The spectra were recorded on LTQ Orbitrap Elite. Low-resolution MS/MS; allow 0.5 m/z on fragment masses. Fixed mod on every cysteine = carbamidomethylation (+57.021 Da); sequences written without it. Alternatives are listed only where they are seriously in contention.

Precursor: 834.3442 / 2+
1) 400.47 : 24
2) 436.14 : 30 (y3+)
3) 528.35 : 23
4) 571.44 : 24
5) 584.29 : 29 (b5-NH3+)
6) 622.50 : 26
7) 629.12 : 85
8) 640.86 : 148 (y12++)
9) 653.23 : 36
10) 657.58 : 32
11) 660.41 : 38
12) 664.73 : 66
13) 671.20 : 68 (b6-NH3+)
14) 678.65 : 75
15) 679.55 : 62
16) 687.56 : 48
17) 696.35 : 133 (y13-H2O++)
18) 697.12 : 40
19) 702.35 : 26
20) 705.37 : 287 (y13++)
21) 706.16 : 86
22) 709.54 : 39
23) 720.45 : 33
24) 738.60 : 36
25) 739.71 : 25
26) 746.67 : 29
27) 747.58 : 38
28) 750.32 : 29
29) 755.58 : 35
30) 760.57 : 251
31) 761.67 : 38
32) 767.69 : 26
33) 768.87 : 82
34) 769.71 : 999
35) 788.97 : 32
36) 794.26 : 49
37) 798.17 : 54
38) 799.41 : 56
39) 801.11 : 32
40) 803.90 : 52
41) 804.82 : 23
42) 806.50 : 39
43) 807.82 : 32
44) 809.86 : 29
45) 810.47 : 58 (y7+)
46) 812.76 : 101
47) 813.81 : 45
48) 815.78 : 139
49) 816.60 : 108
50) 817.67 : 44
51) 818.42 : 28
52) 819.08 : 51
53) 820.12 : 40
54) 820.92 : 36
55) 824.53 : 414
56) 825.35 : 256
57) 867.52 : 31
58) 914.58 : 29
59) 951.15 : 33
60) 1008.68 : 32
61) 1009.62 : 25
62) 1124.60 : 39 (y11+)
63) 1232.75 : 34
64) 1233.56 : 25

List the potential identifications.
(-nh3)-CDERGSLGTSGETCR - very high, 99%

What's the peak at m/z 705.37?
m/z: 705.37 | Ion: y13++ | Description: the last 13 residues (ERGSLGTSGETCR), charge 2+

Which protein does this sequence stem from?
Basement membrane-specific heparan sulfate proteoglycan core protein (Hspg2, Q05793), residues 879 to 893.